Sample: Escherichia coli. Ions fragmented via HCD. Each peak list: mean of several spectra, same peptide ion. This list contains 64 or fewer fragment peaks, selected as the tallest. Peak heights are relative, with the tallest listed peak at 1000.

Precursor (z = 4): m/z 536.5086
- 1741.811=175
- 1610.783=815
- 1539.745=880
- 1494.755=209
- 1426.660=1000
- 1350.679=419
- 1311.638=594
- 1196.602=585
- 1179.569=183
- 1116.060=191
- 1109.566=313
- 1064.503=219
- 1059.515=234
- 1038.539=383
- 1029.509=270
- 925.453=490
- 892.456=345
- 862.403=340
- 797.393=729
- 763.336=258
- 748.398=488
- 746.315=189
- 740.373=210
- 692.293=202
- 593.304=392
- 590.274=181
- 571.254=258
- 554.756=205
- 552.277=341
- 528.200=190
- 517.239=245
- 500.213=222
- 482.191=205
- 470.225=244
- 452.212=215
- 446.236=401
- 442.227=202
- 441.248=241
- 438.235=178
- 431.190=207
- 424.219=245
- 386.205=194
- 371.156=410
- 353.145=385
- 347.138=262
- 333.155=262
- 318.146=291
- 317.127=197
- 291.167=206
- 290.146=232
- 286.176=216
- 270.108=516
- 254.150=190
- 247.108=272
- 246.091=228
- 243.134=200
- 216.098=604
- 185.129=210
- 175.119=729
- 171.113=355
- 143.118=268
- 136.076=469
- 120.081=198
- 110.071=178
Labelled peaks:
mz,ion
120.08,imm(F)
143.12,a2
171.11,b2
175.12,y1
185.13,int(AL)
216.10,int(TN)
254.15,b3-H2O
290.15,y2
333.16,int(QGF)
386.21,b4
446.24,y4
593.30,y5
740.37,y6
797.39,y7
925.45,y8
1038.54,y9
1109.57,y10
1179.57,y11-NH3
1196.60,y11
1311.64,y12
1426.66,y13
1539.75,y14
1610.78,y15
First choice: GLTNM[+15.9949]ALDDSALQGFFGVDR (confidence 0.99)
PTMs: oxidation on M5
Chemical formula: C92H143N25O32S
Share of listed intensity explained: 49%
Protein: Outer membrane protein assembly factor BamD (bamD, P0AC02)
Organism: Escherichia coli
Order not shown by the fragments: G1-L2, T3-N4, G17-V18